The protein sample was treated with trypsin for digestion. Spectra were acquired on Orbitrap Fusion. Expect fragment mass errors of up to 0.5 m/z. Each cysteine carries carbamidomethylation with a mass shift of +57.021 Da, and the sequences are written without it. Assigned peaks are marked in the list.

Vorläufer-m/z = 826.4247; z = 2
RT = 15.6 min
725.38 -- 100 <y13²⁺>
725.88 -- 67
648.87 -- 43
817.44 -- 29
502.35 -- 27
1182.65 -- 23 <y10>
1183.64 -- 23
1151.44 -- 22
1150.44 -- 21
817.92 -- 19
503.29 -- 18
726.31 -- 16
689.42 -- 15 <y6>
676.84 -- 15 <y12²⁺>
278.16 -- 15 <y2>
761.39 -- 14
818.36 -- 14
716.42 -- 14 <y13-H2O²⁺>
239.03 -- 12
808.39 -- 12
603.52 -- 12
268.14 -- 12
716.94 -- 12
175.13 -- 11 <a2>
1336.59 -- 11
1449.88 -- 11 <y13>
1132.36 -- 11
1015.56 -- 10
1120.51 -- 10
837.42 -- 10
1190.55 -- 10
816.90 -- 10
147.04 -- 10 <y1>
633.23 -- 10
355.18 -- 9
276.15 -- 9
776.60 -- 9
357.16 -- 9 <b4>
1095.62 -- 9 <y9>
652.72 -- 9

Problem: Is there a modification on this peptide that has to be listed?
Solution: Negative.

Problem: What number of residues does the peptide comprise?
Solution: 15 amino acid residues.

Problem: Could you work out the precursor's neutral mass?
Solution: The neutral mass is 1650.835 Da, from (m/z − 1.00728) × 2.

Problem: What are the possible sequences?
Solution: TTPGLSYDKPTNVMK, 99%

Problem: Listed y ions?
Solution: y1, y2, y6, y9, y10, y12 and y13.

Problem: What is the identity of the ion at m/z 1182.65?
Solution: The ion y10 gives the peak at m/z 1182.65; it corresponds to the last 10 residues (SYDKPTNVMK), charge 1+.

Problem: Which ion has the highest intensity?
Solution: The ion y13²⁺ gives the peak at m/z 725.38; it corresponds to the last 13 residues (PGLSYDKPTNVMK), charge 2+.

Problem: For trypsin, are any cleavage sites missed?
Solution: No.